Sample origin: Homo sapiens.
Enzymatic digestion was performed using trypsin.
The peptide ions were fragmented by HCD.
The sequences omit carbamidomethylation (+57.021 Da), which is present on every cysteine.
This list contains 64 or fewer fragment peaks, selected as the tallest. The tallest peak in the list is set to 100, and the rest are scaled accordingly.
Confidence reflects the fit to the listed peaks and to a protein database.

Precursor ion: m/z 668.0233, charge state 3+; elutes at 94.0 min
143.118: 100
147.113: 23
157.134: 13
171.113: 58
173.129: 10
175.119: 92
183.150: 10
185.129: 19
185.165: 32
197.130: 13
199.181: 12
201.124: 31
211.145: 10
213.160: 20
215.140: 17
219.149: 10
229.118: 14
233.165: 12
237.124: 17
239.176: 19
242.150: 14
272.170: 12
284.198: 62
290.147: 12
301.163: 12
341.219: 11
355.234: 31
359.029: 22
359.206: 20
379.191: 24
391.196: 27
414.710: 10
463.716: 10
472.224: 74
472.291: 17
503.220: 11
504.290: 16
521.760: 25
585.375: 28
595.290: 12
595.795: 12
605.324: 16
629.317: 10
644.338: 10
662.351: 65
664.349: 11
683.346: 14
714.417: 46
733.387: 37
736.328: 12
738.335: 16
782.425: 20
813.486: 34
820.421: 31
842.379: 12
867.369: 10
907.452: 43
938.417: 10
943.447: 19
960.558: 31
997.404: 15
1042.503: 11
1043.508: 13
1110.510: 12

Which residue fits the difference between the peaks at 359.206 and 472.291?
Measured gap 113.085 versus residue mass 113.084: a match to leucine or isoleucine (L/I).

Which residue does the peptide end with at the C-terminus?
That is arginine (R).

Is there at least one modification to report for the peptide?
No, nothing to report.

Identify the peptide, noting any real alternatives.
HSHGPLQADVFVELLSPR, 0.99

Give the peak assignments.
175.119 -> y1, 272.170 -> y2, 359.206 -> y3, 379.191 -> b7^2, 414.710 -> b8^2, 463.716 -> b9-NH3^2, 472.224 -> b9^2, 472.291 -> y4, 521.760 -> b10^2, 585.375 -> y5, 595.290 -> b11^2, 595.795 -> b11^2 iso1, 629.317 -> b6, 662.351 -> prec-NH3^3, 714.417 -> y6, 813.486 -> y7, 943.447 -> b9, 960.558 -> y8, 1042.503 -> b10, 1043.508 -> b10 iso1

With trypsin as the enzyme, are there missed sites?
None.

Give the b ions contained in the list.
b6, b7, b8, b9, b10 and b11.

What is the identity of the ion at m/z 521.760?
The peak at m/z 521.760 is b10^2: the first 10 residues (HSHGPLQADV), charge 2+.

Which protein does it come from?
Bromodomain adjacent to zinc finger domain protein 1A (BAZ1A, Q9NRL2), residues 1338 to 1355.